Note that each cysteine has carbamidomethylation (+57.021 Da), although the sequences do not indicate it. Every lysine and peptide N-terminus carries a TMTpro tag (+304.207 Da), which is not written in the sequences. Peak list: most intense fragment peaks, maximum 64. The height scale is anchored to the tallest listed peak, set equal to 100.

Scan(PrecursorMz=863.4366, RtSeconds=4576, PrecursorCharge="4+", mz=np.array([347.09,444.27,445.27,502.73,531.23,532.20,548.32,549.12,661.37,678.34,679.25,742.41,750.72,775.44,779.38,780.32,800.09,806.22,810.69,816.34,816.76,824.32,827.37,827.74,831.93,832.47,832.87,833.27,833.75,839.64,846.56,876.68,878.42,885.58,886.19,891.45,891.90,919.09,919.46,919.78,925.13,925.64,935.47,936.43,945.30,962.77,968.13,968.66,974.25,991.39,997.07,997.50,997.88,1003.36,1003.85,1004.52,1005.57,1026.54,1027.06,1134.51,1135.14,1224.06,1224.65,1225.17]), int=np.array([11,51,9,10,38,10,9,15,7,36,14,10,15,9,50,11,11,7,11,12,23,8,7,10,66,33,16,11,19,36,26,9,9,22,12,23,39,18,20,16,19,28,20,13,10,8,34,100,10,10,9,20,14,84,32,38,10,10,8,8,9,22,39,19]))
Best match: NELNAGTPEKPEYSEFTGVTFSPDGR (confidence 99%)
Mods: only the fixed ones
Elemental formula: C140[13C]14H234N34[15N]4O51
Calculated mass: 3449.7236 Da
Mass error: -1.8 ppm
Bond coverage: 15 of 25
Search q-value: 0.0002
Stretches of unproven order: N1-E2, A5-T7, P8-K10, P11-E12, S14-E15, F16-T17, D24-R26
Fragment assignments:
y(3): 347.09
y(4): 444.27
y(5): 531.23
y(6): 678.34
y(7): 779.38
y(8): 878.42
y(9): 935.47
y(19)²⁺: 1224.06
y(19)³⁺: 816.76
y(24)³⁺: 968.66
b(2): 548.32
b(3): 661.37
b(4): 775.44
b(10)²⁺: 831.93
b(12)²⁺: 945.30
b(13)²⁺: 1026.54
b(15)²⁺: 1134.51
y(15)²⁺ or b(5): 846.56
y(4) M+1: 445.27
y(5) M+1: 532.20
y(6) M+1: 679.25
y(7) M+1: 780.32
y(9) M+1: 936.43

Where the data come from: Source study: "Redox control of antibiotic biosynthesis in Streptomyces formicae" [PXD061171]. The specimen is from Streptomyces formicae. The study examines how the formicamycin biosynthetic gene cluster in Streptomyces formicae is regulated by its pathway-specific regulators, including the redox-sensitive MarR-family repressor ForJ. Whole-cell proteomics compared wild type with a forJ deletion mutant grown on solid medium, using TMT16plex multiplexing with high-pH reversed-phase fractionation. Experimental condition: material: whole-cell biomass; medium: SFM agar; time: 5 days growth. Protease for the digest: trypsin. Spectra were acquired by CID fragmentation; the instrument was Orbitrap Eclipse. Fragment masses are of low resolution, good to about 0.5 m/z.